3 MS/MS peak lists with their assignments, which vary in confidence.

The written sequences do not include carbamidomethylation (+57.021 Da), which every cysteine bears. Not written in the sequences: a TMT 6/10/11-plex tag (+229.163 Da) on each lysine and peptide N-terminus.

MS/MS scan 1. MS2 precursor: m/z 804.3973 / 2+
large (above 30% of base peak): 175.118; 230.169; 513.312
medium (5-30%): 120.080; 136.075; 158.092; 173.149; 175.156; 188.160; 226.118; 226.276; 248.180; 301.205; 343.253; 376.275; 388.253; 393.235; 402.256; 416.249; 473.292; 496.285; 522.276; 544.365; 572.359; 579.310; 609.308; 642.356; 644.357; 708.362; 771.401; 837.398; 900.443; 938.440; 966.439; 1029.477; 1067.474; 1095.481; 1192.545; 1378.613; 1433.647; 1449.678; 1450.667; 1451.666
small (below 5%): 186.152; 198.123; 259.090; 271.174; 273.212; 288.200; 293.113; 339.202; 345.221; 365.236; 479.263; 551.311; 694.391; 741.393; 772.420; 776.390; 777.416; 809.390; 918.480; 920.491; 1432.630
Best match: WYEEEEPQLR
Assignment confidence: secure
Fragment ions: Y immonium (136.075), y1-NH3 (158.092), y1 (175.118), whole tag (230.169), y2-NH3 (271.174), y2 (288.200), PQL internal (339.202), a1 (388.253), b1 (416.249), y4-NH3 (496.285), y4 (513.312), a2 (551.311), b2 (579.310), y5 (642.356), b3 (708.362), y6 (771.401), b4 (837.398), y7 (900.443), a5 (938.440), b5 (966.439), y8 (1029.477), b6 (1095.481), b7 (1192.545)

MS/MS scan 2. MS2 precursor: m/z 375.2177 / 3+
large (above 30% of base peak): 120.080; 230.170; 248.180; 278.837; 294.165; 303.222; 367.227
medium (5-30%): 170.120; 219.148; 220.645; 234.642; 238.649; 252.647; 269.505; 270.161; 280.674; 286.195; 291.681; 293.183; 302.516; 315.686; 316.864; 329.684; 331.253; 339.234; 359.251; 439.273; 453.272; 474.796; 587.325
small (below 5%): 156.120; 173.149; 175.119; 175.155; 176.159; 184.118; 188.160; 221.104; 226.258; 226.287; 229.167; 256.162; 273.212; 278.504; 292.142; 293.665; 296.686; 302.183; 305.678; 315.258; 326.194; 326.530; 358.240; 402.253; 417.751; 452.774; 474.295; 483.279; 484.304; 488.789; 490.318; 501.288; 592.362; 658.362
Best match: HVAPDSIR
Assignment confidence: favoured
Fragment ions: y1 (175.119), b1++ (184.118), y5++ (294.165), y6++ (329.684), a1 (339.234), b1 (367.227), y5 (587.325), y6 (658.362)

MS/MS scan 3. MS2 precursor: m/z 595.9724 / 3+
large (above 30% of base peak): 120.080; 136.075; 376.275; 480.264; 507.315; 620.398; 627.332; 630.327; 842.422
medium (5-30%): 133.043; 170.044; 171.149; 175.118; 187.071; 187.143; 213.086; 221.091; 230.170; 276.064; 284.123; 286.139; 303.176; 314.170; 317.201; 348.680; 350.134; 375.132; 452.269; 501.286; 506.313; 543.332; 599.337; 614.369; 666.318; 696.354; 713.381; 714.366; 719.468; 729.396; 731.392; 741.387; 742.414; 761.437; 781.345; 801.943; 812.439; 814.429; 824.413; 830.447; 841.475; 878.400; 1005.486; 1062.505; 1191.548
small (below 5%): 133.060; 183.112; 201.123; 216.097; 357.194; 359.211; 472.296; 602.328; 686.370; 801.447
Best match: EIAAFFPDFSEQR
Assignment confidence: secure
Fragment ions: F immonium (120.080), y1 (175.118), whole tag (230.170), y2 (303.176), DFS internal (350.134), b1 (359.211), b2 (472.296), b3 (543.332), b4 (614.369), y5 (666.318), b5 (761.437), y6 (781.345), y7 (878.400)

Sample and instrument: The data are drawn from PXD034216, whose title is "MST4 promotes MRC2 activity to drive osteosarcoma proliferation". The sample under study is from Homo sapiens. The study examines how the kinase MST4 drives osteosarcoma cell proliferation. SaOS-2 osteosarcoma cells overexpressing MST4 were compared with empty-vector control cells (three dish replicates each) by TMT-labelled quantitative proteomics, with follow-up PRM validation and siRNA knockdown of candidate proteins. The sample: strain: SaOS-2; material: osteosarcoma cells; tmt mix: MST4 overexpression and empty vector control, three replicates each. Cleaved with trypsin. Precursors were fragmented using HCD; instrument: Orbitrap Fusion.